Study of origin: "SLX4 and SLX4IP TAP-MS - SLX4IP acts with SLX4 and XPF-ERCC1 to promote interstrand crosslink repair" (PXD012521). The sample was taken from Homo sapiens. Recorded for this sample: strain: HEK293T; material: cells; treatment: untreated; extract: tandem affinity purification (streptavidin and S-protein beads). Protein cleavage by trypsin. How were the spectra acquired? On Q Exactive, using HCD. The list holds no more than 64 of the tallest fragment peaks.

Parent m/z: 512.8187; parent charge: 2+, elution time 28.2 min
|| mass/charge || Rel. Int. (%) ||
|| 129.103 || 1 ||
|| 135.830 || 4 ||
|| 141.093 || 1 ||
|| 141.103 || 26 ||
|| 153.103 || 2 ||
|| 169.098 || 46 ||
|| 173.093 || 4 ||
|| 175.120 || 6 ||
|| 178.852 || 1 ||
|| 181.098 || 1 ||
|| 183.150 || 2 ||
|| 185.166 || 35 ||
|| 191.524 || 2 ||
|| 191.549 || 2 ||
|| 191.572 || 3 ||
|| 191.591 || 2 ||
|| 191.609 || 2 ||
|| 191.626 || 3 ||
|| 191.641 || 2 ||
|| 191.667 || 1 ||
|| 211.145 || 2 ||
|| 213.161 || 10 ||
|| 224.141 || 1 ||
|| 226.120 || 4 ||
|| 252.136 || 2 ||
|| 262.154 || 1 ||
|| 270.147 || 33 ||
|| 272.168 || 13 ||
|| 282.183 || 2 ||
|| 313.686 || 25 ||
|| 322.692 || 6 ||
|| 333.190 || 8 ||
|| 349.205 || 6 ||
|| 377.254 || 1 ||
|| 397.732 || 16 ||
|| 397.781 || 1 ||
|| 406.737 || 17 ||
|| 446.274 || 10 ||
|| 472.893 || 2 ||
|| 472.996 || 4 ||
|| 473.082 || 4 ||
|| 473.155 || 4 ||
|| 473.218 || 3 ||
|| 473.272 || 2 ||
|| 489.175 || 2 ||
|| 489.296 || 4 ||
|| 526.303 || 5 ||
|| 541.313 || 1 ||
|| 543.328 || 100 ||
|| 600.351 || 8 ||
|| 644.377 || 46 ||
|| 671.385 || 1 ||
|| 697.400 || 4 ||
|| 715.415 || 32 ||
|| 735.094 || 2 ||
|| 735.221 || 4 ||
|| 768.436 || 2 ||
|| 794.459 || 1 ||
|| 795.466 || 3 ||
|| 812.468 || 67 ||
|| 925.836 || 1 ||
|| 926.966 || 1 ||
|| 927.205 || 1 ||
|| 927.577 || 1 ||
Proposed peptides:
  LVPATPLASR (99%)
Modified residues: none
Monoisotopic mass: 1023.6077 Da
Share of listed intensity explained: 86%
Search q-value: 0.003
Source protein: Structure-specific endonuclease subunit SLX4 (SLX4, Q8IY92)
Position in protein: 1256-1265
Neutral mass: 1023.623 Da
Peptide ends: one end was not made by the enzyme
Marked peaks:
PA-CO internal	141.103
PA internal	169.098
AT internal	173.093
y1	175.120
PL-CO internal	183.150
a2	185.166
PL internal	211.145
b2	213.161
PAT-H2O internal	252.136
y2	262.154
PAT internal	270.147
y5++	272.168
PLA internal	282.183
y6-H2O++	313.686
y6++	322.692
y3	333.190
y7-H2O++	349.205
y8-H2O++	397.732
y8++	406.737
y4	446.274
y5-NH3	526.303
y5	543.328
y6	644.377
y7-H2O	697.400
y7	715.415
y8-H2O	794.459
y8	812.468